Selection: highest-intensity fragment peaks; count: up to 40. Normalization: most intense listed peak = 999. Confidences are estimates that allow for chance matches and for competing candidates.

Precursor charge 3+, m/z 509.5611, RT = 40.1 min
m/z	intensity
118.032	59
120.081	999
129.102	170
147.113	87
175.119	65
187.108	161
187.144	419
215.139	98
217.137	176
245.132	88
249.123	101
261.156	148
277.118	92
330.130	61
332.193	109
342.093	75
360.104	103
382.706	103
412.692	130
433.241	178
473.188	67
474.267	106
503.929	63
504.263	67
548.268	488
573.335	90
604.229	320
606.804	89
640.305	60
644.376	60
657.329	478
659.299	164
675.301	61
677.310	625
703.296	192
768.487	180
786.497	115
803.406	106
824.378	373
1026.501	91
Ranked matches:
1. MLEDDVFEDTANK	almost certain
Calculated monoisotopic mass: 1525.6606 Da
Mass error: +0.5 ppm
Bond coverage: 9 of 12
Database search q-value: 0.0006
Protein match: Chromosome condensation protein dpy-27 (dpy-27, P48996)
Measured neutral mass: 1525.661 Da
Peak annotations:
mz,ion
147.113,y1
261.156,y2
332.193,y3
433.241,y4
548.268,y5
677.310,y6
824.378,y7
412.692,y7 2+
245.132,b2
604.229,b5
703.296,b6
129.102,y1-H2O
659.299,y6-H2O
217.137,a2
675.301,a6
249.123,int. FE-CO
277.118,int. FE
330.130,int. DDV
342.093,int. EDD-H2O
360.104,int. EDD
473.188,int. LEDD
120.081,imm F

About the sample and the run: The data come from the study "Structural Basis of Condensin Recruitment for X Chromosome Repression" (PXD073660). Source organism: Caenorhabditis elegans. The protease used was trypsin. The mass spectrometer was Orbitrap Ascend.